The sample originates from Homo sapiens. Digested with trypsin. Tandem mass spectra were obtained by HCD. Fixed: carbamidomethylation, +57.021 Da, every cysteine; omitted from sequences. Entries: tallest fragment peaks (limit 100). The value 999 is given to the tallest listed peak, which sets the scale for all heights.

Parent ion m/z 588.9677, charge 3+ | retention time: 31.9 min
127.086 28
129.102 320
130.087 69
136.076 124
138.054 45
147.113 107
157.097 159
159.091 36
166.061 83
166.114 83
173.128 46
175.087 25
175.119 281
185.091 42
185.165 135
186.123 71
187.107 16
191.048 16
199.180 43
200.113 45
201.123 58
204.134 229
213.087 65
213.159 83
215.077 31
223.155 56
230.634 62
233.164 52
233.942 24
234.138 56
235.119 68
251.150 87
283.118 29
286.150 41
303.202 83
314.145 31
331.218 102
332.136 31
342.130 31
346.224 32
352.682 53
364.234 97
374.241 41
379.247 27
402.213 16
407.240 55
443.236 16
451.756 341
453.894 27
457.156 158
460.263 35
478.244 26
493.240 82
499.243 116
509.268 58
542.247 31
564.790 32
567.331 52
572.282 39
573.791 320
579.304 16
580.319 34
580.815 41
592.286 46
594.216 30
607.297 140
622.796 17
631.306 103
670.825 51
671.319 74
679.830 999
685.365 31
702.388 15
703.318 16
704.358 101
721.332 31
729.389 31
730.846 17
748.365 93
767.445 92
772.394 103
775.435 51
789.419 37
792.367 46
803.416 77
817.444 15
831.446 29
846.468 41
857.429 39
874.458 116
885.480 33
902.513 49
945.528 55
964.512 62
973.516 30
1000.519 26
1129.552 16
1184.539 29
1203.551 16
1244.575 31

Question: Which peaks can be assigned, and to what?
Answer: a1 129.102, b1 157.097, y2^2 166.114, internal IS-CO 173.128, y1 175.119, internal PD-CO 185.091, internal IS 201.123, internal PD 213.087, internal IH-CO 223.155, y3^2 230.634, internal HP 235.119, internal IH 251.150, y4-H2O^2 286.150, y2 331.218, internal PDE 342.130, a3 379.247, b3 407.240, y3-NH3 443.236, y7^2 451.756, internal PDED 457.156, y3 460.263, y12^3 499.243, y8^2 509.268, y9-H2O^2 564.790, y4-NH3 572.282, y9^2 573.791, y10-NH3^2 622.796, y10^2 631.306, y11-H2O^2 670.825, y11-NH3^2 671.319, y11^2 679.830, y5-NH3 685.365, y5 702.388, b6 748.365, y6-NH3 772.394, y6 789.419, y7-NH3 885.480, y7 902.513, y9-NH3 1129.552, y10-NH3 1244.575

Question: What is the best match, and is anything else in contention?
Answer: (+43.01)-LIHPDEDISLEERR - 99%